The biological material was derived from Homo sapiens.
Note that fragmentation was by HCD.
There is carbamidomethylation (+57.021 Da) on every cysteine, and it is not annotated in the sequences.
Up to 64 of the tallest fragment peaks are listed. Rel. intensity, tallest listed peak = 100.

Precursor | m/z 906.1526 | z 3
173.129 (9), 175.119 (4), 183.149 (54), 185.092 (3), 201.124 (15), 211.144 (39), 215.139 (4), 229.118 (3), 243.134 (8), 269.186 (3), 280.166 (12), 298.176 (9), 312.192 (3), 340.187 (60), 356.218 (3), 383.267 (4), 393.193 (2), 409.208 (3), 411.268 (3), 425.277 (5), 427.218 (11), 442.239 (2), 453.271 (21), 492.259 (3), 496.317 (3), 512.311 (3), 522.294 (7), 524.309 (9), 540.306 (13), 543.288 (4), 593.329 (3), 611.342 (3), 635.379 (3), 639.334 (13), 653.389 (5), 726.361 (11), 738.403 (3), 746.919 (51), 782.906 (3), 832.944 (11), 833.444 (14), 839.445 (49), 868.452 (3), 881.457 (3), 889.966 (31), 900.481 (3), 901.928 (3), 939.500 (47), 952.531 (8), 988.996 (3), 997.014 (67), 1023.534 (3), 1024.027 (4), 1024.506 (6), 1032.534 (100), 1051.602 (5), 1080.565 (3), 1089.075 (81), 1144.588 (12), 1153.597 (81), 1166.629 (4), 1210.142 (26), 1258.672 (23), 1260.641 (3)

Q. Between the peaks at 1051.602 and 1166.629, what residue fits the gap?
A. The gap amounts to 115.027; the matching residue is aspartate (D) at residue mass 115.027.

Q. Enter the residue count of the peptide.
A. 25 residues in total.

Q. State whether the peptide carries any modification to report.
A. No.

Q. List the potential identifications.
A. LSPLELADVNGDGLRDVLLSFVMSR
Reliability: 99%

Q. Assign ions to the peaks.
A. 1032.534 -> y19 2+ | 1153.597 -> y21 2+ | 1089.075 -> y20 2+ | 997.014 -> y18 2+ | 340.187 -> int PLE | 183.149 -> int PL-CO | 746.919 -> y13 2+ | 839.445 -> b8 | 939.500 -> b18 2+ | 211.144 -> int PL | 889.966 -> y16 2+ | 1210.142 -> y22 2+ | 1258.672 -> y23 2+ | 453.271 -> int PLEL | 201.124 -> b2 | 833.444 -> y15 2+ isotope | 639.334 -> y5 | 540.306 -> b5 | 280.166 -> b3-H2O | 1144.588 -> y21-H2O 2+ | 832.944 -> y15 2+ | 726.361 -> y6 | 427.218 -> int SPLE | 173.129 -> a2 | 298.176 -> b3 | 524.309 -> int PLELA | 243.134 -> int LE | 952.531 -> y8 | 522.294 -> b5-H2O | 1051.602 -> y9 | 653.389 -> b6 | 175.119 -> y1 | 1024.027 -> y19-NH3 2+ | 215.139 -> int LE-CO | 1166.629 -> y10 | 900.481 -> parent-NH3 3+ | 1080.565 -> y20-NH3 2+ | 492.259 -> y4 | 512.311 -> a5 | 635.379 -> b6-H2O | 738.403 -> y13-NH3 2+ | 881.457 -> y16-NH3 2+ | 868.452 -> y24 3+ | 185.092 -> int SP | 356.218 -> int LEL | 1023.534 -> y19-H2O 2+ | 442.239 -> int DGLR | 393.193 -> y3